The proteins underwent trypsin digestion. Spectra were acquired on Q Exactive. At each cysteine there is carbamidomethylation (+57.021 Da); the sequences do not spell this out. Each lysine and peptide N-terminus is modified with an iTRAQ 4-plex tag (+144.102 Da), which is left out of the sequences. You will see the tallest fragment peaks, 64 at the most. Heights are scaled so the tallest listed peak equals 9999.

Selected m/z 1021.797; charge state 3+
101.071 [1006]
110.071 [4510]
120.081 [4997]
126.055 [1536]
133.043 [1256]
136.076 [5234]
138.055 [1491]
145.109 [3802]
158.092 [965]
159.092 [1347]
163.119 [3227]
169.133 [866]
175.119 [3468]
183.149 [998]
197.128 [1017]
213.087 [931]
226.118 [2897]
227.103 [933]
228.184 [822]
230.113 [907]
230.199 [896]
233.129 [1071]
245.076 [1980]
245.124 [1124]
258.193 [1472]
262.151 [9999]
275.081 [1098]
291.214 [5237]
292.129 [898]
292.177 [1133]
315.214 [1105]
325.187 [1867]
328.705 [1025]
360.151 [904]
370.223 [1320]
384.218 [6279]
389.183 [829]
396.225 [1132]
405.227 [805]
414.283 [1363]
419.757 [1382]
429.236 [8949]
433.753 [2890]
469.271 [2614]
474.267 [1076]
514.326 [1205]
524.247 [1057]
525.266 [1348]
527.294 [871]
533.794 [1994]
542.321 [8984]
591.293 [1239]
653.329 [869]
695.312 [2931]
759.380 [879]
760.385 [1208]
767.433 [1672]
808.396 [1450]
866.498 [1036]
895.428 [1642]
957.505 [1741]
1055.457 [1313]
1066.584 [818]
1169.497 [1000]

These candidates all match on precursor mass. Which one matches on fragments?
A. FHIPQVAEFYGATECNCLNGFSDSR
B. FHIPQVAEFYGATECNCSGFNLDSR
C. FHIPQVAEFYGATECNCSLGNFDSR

Selected: C, FHIPQVAEFYGATECNCSLGNFDSR. b and y ions that find a matching peak: 15 for A, 16 for B and 18 for C.

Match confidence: secure
Fragment matches: 175.119 y1; 262.151 y2; 524.247 y4; 695.312 y6; 808.396 y7; 895.428 y8; 1055.457 y9; 1169.497 y10; 292.177 b1; 429.236 b2; 542.321 b3; 767.433 b5; 384.218 b5^2+; 866.498 b6; 433.753 b6^2+; 469.271 b7^2+; 1066.584 b8; 533.794 b8^2+; 158.092 y1-NH3; 245.124 y2-NH3; 360.151 y3-NH3; 514.326 a3; 226.118 internal PQ; 230.113 internal GAT; 275.081 internal CN; 292.129 internal YGA; 325.187 internal PQV; 396.225 internal PQVA; 525.266 internal PQVAE; 101.071 imm Q; 110.071 imm H; 120.081 imm F; 133.043 imm C(cam); 136.076 imm Y; 145.109 cleaved tag